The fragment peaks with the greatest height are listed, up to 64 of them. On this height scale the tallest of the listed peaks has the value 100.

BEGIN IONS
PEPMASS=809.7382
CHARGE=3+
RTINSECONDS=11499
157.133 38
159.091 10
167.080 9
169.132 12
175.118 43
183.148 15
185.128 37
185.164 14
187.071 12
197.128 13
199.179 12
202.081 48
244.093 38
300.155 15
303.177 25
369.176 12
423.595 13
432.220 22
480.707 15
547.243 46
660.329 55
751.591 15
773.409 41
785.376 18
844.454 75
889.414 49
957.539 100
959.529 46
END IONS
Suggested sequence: AIDEDQLNASADQVIALIDEQR (50%) / AIDEDQLNASADQVIALLDEQR (50%)
Leucine and isoleucine cannot be told apart here.
What each peak is under the best match: 957.539 (y8), 844.454 (y7), 660.329 (y5), 547.243 (y4), 175.118 (y1), 773.409 (y6), 157.133 (a2), 244.093 (int(DQ)), 185.128 (b2), 303.177 (y2), 432.220 (y3), 785.376 (b7), 300.155 (b3), 187.071 (int(AD))

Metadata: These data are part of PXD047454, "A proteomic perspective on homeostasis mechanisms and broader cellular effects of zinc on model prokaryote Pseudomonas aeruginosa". Sampled organism(s): Pseudomonas aeruginosa PAO1. Sample conditions: material: cells; medium: M9 minimal medium; time: 16 h (mid-log phase). Proteins were subjected to digestion with trypsin. The spectra were recorded on Q Exactive.